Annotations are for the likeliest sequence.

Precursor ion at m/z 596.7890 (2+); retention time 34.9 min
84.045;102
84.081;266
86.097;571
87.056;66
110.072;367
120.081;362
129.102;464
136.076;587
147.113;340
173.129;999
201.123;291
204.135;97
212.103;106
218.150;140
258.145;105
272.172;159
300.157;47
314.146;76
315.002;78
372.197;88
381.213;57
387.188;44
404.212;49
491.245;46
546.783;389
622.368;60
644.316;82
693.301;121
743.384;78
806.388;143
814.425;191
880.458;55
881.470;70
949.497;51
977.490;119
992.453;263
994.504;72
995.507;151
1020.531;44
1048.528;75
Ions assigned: E-H2O immonium = 84.045; K-NH3 immonium = 84.081; L/I immonium = 86.097; y1-H2O = 129.102; y1 = 147.113; a2 = 173.129; b2 = 201.123; y2 = 204.135; b3 = 258.145; internal-LGE = 300.157; b4 = 387.188; y4 = 404.212; y5 = 491.245; y7 = 693.301; y8 = 806.388; y10 = 992.453
Matches:
- SLGELDSSAEGK (99%)
Mods: none | From protein: Microtubule cross-linking factor 1 (Mtcl1, Q3UHU5) | Taxon: Mus musculus | Residues the ladder does not order: S1-L2, D6-S7, A9-E10

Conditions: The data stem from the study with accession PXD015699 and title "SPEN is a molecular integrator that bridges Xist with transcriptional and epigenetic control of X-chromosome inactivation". Organism(s): Mus musculus. Sample conditions: material: nuclear extract; extract: GFP-trap immunoprecipitate. Digestion enzyme: trypsin. MS instrument: Q Exactive HF-X | fragmentation: HCD.